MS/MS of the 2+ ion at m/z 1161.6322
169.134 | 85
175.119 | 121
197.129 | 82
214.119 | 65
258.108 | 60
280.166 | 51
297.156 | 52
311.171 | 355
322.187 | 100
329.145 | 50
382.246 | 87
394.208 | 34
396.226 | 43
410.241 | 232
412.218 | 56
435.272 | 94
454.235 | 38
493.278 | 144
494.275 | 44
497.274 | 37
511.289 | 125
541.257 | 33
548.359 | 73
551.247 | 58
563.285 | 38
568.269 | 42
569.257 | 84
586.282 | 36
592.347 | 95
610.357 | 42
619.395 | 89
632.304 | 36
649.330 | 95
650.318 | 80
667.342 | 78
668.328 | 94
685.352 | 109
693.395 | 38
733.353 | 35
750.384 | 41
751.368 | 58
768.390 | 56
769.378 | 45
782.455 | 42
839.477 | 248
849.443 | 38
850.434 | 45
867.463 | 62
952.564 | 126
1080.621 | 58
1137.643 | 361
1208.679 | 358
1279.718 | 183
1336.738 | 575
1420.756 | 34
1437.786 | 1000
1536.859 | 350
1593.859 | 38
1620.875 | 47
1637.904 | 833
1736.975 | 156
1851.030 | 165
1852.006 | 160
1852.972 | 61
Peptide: SSTPVNVTVTGAAGQIGYALLFR
Reliability: 99%
Lower-ranked matches: none
PTMs: none | Formula: C104H168N28O32 | Theoretical neutral mass: 2321.2379 Da | Error: +5.1 ppm | Matched intensity: 81%
Fragment ions: int. PV-CO 169.134, y1+ 175.119, int. PV 197.129, int. VN 214.119, b3-H2O+ 258.108, int. PVN 311.171, y2+ 322.187, int. PVNV 410.241, int. TPVN 412.218, y3+ 435.272, int. PVNVT 511.289, y4+ 548.359, b6-H2O+ 568.269, b6-NH3+ 569.257, b6+ 586.282, int. PVNVTV 610.357, y5+ 619.395, b7-H2O+ 667.342, b7-NH3+ 668.328, b7+ 685.352, b8-H2O+ 768.390, b8-NH3+ 769.378, y6+ 782.455, y7+ 839.477, b9-H2O+ 867.463, y8+ 952.564, y9+ 1080.621, y10+ 1137.643, y11+ 1208.679, y12+ 1279.718, y13+ 1336.738, y14-NH3+ 1420.756, y14+ 1437.786, y15+ 1536.859, y16-NH3+ 1620.875, y16+ 1637.904, y17+ 1736.975, y18+ 1851.030

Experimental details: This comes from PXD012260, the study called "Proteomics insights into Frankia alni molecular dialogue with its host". The sample was obtained from Frankia alni ACN14a. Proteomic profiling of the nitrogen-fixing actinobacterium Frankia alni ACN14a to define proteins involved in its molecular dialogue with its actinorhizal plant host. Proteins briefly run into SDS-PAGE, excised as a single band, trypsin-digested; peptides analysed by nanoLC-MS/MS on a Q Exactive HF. Sample conditions: strain: ACN14a. Cleavage enzyme: trypsin.